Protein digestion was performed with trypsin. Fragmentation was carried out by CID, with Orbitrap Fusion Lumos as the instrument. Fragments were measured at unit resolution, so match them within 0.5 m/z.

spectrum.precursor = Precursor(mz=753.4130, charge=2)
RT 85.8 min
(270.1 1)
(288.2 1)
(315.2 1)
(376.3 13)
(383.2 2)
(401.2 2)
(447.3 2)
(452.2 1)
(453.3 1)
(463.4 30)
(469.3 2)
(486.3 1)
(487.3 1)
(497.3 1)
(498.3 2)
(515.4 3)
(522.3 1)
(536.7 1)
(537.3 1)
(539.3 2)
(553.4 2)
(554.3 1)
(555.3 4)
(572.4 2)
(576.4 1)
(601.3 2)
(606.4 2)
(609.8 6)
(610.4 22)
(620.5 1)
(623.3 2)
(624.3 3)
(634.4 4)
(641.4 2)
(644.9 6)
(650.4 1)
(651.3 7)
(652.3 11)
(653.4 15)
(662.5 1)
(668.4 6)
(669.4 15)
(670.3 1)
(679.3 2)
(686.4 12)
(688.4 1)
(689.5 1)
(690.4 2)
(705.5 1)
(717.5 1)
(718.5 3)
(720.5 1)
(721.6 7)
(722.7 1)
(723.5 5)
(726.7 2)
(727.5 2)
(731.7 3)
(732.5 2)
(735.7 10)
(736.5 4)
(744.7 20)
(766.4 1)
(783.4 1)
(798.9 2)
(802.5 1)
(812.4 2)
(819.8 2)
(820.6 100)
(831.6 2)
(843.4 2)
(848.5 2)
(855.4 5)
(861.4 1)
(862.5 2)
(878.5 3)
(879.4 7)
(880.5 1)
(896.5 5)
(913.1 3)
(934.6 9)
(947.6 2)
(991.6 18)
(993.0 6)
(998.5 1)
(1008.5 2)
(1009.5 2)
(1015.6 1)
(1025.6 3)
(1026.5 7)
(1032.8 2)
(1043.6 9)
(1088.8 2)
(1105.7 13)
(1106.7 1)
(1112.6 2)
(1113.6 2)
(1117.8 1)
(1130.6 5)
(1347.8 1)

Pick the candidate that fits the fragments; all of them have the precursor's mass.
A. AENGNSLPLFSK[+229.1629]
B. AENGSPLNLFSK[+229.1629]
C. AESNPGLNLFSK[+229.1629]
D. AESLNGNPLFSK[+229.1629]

D

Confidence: very strong, 99%
Fragment matches: 376.3: y1, 463.4: y2, 610.4: y3, 723.5: y4, 820.6: y5, 934.6: y6, 991.6: y7, 1105.7: y8, 653.4: y10^2, 515.4: b5, 572.4: b6, 686.4: b7, 896.5: b9, 1043.6: b10, 1130.6: b11, 555.3: b6-NH3, 668.4: b7-H2O, 669.4: b7-NH3, 878.5: b9-H2O, 879.4: b9-NH3, 1025.6: b10-H2O, 1026.5: b10-NH3, 1113.6: b11-NH3, 744.7: precursor-H2O^2, 670.3: b7-NH3 iso1, 880.5: b9-NH3 iso1, 1106.7: y8 iso1